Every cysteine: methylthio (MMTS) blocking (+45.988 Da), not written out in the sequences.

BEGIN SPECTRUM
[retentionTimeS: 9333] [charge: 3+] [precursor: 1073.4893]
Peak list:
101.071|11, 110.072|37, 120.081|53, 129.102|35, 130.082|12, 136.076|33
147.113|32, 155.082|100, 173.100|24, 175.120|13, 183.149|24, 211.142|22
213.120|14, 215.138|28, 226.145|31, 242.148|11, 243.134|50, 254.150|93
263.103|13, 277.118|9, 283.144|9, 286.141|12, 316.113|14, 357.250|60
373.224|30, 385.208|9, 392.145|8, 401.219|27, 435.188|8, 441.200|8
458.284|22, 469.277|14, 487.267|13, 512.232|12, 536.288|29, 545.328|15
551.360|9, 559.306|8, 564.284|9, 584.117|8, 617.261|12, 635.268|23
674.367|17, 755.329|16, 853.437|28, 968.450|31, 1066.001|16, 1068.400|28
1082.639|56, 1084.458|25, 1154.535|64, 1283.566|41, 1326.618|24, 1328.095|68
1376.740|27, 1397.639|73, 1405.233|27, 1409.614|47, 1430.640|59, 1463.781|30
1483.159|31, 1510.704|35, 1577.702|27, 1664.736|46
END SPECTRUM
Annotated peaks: 147.11 = y1 +K; 357.25 = y3 +PL; 545.33 = y5 +ST; 674.37 = y6 +E; 1082.64 = y10; 1376.74 = y12 +YM; 1463.78 = y13 +S; 1328.10 = y24^2; 1409.61 = y25^2 +Y; 1483.16 = y26^2 +F; 155.08 = b2 +PG; 254.15 = b3 +V; 401.22 = b4 +F; 564.28 = b5 +Y; 129.10 = y1-H2O; 373.22 = a4; 536.29 = a5; 215.14 = EI-CO internal; 243.13 = EI internal; 286.14 = STP internal; 101.07 = immonium Q; 110.07 = immonium H; 120.08 = immonium F; 136.08 = immonium Y
Peptide call: PGVFYGQCSEICGANHSYMPIVVESTPLK
Confidence in the match: high
Molecular formula: C141H216N34O42S5
Monoisotopic mass: 3217.4415 Da
Precursor error: +1.4 ppm
Matched intensity: 51%
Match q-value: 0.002
Order not fixed by the main ion series: P1-G2, G6-H16, Y18-M19, P20-V23, S25-T26, P27-L28

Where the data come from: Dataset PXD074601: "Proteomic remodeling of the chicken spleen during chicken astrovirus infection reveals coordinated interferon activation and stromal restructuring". Source organism: Gallus gallus. Sample details: strain: specific-pathogen-free White Leghorn; material: spleen; time: 4 days post-infection. The protein sample was treated with trypsin for digestion. Instrument for these spectra: Q Exactive.